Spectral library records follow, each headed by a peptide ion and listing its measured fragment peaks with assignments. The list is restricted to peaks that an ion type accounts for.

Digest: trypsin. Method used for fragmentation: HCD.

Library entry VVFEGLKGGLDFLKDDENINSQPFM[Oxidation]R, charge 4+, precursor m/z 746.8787
228.134 [8] <int GGL>
251.641 [5] <y4-CH4SO++>
283.640 [15] <y4++>
322.153 [3] <y2>
334.140 [11] <int FEG>
346.210 [6] <b3>
405.224 [4] <y3-CH4SO>
447.224 [8] <int FEGL>
469.220 [7] <y3>
474.145 [3] <int DDEN>
475.248 [6] <b4>
502.276 [76] <y4-CH4SO>
566.274 [100] <y4>
630.335 [9] <y5-CH4SO>
645.359 [4] <b6>
677.308 [3] <y5-NH3>
694.332 [12] <y5>
717.368 [21] <y6-CH4SO>
735.379 [3] <b20+++>
781.362 [27] <y6>
831.406 [20] <y7-CH4SO>
867.444 [4] <b16++>
878.378 [7] <y7-NH3>
895.408 [23] <y7>
931.979 [6] <b17++>
980.492 [5] <b18-NH3++>
989.002 [17] <b18++>
995.493 [3] <precursor+++>
1045.534 [4] <b19++>
1046.044 [6] <b19++ isotope>
1115.612 [7] <b11>
1262.663 [5] <b12>
1375.752 [9] <b13>
Estimated confidence: 0.99

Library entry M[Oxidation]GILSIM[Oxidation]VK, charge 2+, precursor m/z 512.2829
72.081 [19] <immonium V>
84.081 [14] <immonium K-NH3>
86.097 [100] <immonium L/I>
129.102 [23] <y1-H2O>
130.086 [7] <y1-NH3>
141.066 [7] <b2-CH4SO>
143.118 [9] <int GI-CO>
147.113 [16] <y1>
171.113 [4] <int GI>
173.129 [4] <int LS-CO>
177.069 [13] <a2>
183.112 [2] <int LS-H2O>
201.123 [15] <int LS>
205.064 [41] <b2>
246.181 [7] <y2>
254.150 [24] <b3-CH4SO>
261.126 [3] <int IM[Oxidation]>
290.152 [16] <a3>
318.148 [60] <b3>
329.217 [7] <y3-CH4SO>
348.158 [7] <int SIM[Oxidation]>
393.215 [12] <y3>
442.302 [3] <y4-CH4SO>
461.243 [9] <int LSIM[Oxidation]>
480.284 [5] <precursor-CH4SO++>
506.297 [8] <y4>
529.334 [16] <y5-CH4SO>
593.331 [28] <y5>
642.418 [29] <y6-CH4SO>
706.416 [40] <y6>
755.501 [6] <y7-CH4SO>
812.521 [3] <y8-CH4SO>
819.497 [3] <y7>
876.524 [4] <y8>
Estimated confidence: 0.99

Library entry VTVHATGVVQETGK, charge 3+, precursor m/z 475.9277
101.071 [14] <immonium Q>
102.055 [15] <immonium E>
110.071 [24] <immonium H>
129.102 [100] <y1-H2O>
130.087 [16] <y1-NH3>
147.113 [28] <y1>
173.128 [22] <a2>
183.112 [5] <b2-H2O>
186.123 [6] <y2-H2O>
201.123 [12] <b2>
204.134 [18] <y2>
209.102 [8] <y4-NH3++>
272.639 [6] <y5-H2O++>
305.183 [19] <y3>
338.181 [6] <int TVH>
416.216 [10] <y4-H2O>
434.226 [17] <y4>
544.271 [7] <y5-H2O>
545.256 [28] <y5-NH3>
562.282 [22] <y5>
648.348 [16] <b7-H2O>
661.353 [20] <y6>
666.356 [27] <b7>
737.427 [6] <a8>
747.408 [5] <b8-H2O>
765.423 [24] <b8>
989.525 [6] <y10>
Estimated confidence: 0.99

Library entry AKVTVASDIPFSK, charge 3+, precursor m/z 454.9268
120.081 [63] <immonium F>
129.102 [79] <y1-H2O>
130.087 [22] <y1-NH3>
141.102 [12] <b3-H2O++>
147.113 [29] <y1>
183.113 [10] <b2-NH3>
200.139 [14] <b2>
216.134 [10] <y2-H2O>
234.145 [42] <y2>
239.636 [12] <y4++>
256.093 [7] <int ASD-H2O>
274.104 [7] <int ASD>
281.196 [6] <b3-H2O>
282.180 [8] <b3-NH3>
299.207 [9] <b3>
332.159 [15] <int PFS>
381.212 [19] <y3>
382.248 [4] <b4-H2O>
400.253 [11] <b4>
460.251 [6] <y4-H2O>
478.265 [100] <y4>
499.322 [14] <b5>
591.352 [12] <y5>
706.375 [8] <y6>
754.409 [8] <b8-H2O>
772.418 [23] <b8>
793.410 [12] <y7>
Estimated confidence: 0.99

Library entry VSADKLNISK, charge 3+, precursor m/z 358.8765
84.081 [24] <immonium K-NH3>
86.097 [100] <immonium L/I>
88.040 [3] <immonium D>
129.102 [36] <y1-H2O>
130.086 [11] <y1-NH3>
147.113 [21] <y1>
159.112 [11] <a2>
187.107 [11] <b2>
234.144 [8] <y2>
240.134 [2] <b3-H2O>
258.144 [5] <b3>
274.103 [2] <int SAD>
461.270 [4] <y4>
488.272 [3] <y9++>
574.355 [4] <y5>
817.483 [3] <y7>
Estimated confidence: 0.99